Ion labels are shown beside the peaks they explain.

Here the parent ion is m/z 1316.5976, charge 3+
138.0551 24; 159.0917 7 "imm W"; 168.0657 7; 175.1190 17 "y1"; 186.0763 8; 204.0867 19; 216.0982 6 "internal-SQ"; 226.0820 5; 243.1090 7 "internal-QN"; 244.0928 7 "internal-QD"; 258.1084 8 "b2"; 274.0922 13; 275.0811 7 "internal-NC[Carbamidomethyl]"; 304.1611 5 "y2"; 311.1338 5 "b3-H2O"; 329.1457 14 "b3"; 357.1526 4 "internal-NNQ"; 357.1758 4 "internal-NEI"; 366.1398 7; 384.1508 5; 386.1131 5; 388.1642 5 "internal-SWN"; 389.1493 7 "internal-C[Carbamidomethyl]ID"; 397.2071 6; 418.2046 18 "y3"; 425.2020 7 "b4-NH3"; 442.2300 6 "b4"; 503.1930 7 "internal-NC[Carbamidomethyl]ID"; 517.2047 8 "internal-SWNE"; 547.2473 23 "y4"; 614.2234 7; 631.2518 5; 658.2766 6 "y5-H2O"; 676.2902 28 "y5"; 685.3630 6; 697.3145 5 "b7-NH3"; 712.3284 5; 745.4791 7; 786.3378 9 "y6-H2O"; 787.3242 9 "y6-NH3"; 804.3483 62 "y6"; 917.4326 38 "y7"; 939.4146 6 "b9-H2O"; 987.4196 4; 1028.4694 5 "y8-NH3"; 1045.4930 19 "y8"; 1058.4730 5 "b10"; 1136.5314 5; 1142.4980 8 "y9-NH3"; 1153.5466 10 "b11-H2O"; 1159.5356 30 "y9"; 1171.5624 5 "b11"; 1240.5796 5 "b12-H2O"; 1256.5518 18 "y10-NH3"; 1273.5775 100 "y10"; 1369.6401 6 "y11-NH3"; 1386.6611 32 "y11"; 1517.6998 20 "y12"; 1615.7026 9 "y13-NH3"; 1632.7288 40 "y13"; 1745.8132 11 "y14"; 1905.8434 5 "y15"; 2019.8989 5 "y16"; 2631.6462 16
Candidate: QEALSQGQDTLSWNEIQNC[Carbamidomethyl]IDMINNQIQEENER
Est. probability: 0.99
Formula: C161H255N49O63S2
Monoisotopic mass: 3946.7698 Da
Mass error: +0.3 ppm
Explained intensity: 81%
Backbone bonds with an ion: 21 of 32
Order not fixed by the main ion series: Q1-E2, S5-T10, S12-Q17

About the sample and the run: Source species: Rattus norvegicus. Digested with trypsin. The mass spectrometer was Q Exactive HF.